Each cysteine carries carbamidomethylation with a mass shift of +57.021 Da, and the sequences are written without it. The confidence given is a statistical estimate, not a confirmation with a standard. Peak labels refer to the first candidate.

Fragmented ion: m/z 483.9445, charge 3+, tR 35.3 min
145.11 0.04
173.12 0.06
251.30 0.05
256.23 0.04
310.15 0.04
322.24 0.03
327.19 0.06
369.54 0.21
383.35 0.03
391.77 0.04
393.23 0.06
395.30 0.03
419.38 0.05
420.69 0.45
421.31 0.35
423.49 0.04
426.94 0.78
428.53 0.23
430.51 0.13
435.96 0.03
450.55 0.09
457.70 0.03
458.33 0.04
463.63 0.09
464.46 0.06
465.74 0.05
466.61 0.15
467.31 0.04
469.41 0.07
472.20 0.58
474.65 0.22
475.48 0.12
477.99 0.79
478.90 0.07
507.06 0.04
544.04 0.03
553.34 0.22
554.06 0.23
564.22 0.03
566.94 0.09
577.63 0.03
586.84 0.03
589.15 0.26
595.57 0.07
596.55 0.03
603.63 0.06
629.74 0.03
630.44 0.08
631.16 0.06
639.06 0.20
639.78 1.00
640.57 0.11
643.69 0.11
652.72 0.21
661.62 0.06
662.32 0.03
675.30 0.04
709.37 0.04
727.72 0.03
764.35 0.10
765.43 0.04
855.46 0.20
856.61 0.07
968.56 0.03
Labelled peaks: y4 458.33, y8 855.46, y8^2 428.53, y9 968.56, y10^2 553.34, y10^3 369.54, y11^2 589.15, y12^2 639.78, y12^3 426.94, y13^3 450.55, b2 173.12, b13^2 652.72, y12-18^2 630.44, b3-18 256.23, b4-18 327.19, a2 145.11, precursor-18^3 477.99, y8 isotope 856.61
Likeliest peptide: TATAHLPGSRPTLK (confidence 0.99)
Modified residues: none; Formula: C63H108N20O19; Calculated mass: 1448.8100 Da; Share of listed intensity explained: 51%; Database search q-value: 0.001; Residues the ladder does not order: P7-R10, P11-L13

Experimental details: Source species: Oncorhynchus mykiss. Eggs bead-pulverized in 1% SDS; 100 µg protein run briefly into SDS-PAGE, lanes cut, reduced, alkylated, trypsin in-gel digested; nanoLC C18 60 min gradient, Orbitrap top-4 data-dependent acquisition. Sample details: material: egg; extract: 1% SDS lysate, in-gel trypsin digest. Protease used: trypsin. Tandem mass spectra were obtained on LTQ Orbitrap Elite by means of CID fragmentation. MS2 resolution: low (0.5 m/z tolerance).